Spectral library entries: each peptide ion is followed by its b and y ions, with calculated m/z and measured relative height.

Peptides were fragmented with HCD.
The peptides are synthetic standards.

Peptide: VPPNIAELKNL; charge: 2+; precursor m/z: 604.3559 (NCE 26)
197.13 <22> b2
246.14 <7> y2
374.24 <3> y3
487.32 <3> y4
506.30 <9> y9^2+
521.31 <4> b5
538.81 <2> b10^2+
554.82 <100> y10^2+
592.35 <1> b6
616.37 <1> y5
687.40 <4> y6
721.39 <2> b7
800.49 <1> y7
834.47 <4> b8
914.53 <1> y8
962.57 <3> b9
1011.58 <37> y9
1108.64 <2> y10

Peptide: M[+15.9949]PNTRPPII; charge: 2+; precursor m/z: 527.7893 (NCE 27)
132.10 <46> y1
245.10 <39> b2
245.19 <1> y2
308.65 <2> b5^2+
342.24 <5> y3
357.17 <21> b6^2+
359.14 <10> b3
405.70 <22> b7^2+
439.29 <71> y4
454.27 <71> y8^2+
460.19 <5> b4
462.24 <84> b8^2+
595.39 <26> y5
616.29 <40> b5
696.44 <57> y6
713.34 <2> b6
810.48 <100> y7
907.54 <75> y8
923.48 <16> b8

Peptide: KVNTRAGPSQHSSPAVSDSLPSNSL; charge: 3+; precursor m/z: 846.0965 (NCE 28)
110.07 <1> H immonium
132.10 <3> y1
219.13 <8> y2
333.18 <4> y3
420.21 <2> y4
517.26 <65> y5
588.82 <3> b11^2+
632.33 <3> b12^2+
675.85 <5> b13^2+
759.89 <7> b15^2+
809.43 <15> b16^2+
852.94 <3> b17^2+
910.46 <12> b18^2+
953.97 <27> b19^2+
1010.51 <100> b20^2+
1102.56 <6> b22^2+
1159.58 <7> b23^2+

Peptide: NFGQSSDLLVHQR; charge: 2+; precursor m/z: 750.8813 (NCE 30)
175.12 <14> y1
262.12 <42> b2
303.18 <18> y2
319.14 <19> b3
440.24 <74> y3
447.20 <4> b4
539.30 <40> y4
620.33 <35> y11^2+
652.39 <27> y5
693.86 <21> y12^2+
765.47 <36> y6
880.50 <20> y7
967.53 <42> y8
1054.56 <100> y9
1182.62 <16> y10
1239.64 <83> y11